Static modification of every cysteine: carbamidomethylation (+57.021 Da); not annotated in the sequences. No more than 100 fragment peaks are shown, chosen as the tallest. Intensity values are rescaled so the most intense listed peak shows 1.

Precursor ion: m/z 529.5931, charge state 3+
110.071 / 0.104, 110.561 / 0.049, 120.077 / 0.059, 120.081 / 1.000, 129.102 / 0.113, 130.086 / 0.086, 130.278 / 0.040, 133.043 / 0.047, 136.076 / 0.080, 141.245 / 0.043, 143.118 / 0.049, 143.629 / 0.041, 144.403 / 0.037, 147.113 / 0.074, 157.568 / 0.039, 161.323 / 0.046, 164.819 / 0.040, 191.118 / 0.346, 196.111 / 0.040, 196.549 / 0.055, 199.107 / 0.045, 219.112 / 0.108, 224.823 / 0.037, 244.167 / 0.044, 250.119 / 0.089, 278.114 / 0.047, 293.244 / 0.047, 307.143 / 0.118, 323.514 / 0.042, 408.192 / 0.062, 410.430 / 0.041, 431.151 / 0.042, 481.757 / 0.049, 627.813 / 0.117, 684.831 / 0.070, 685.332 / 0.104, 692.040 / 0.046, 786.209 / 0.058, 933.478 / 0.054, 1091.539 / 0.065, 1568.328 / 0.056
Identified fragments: 147.11 [y1+] | 307.14 [y2+] | 408.19 [y3+] | 481.76 [y8++] | 627.81 [y10++] | 684.83 [y11++] | 219.11 [b2+] | 129.10 [y1-H2O+] | 130.09 [y1-NH3+] | 191.12 [a2+] | 199.11 [int. PT] | 250.12 [int. NY-CO] | 278.11 [int. NY] | 120.08 [immonium F] | 133.04 [immonium C(cam)] | 136.08 [immonium Y] | 685.33 [y11++ iso1]
Candidate: AFNYETRPTVTCK
Reliability: secure, 99%
Alternative assignments: -
Elemental formula: C69H107N19O22S; Calculated monoisotopic mass: 1585.7559 Da; Matched intensity: 69%; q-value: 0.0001; Protein match: Macrophage stimulating 1 (MST1, A0A671WGA4); Location: 66-78; Species: Sparus aurata; Neutral mass: 1585.757 Da; Order taken from the database: A1-F2, Y4-E5, T6-V10

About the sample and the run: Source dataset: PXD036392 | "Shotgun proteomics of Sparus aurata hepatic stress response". The material is from Sparus aurata. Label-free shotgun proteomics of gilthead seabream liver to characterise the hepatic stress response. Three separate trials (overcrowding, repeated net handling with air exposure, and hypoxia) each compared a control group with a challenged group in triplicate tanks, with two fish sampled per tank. Sample details: material: liver; trial: net handling; time: 45 days. Protein cleavage by trypsin. Acquired on Q Exactive.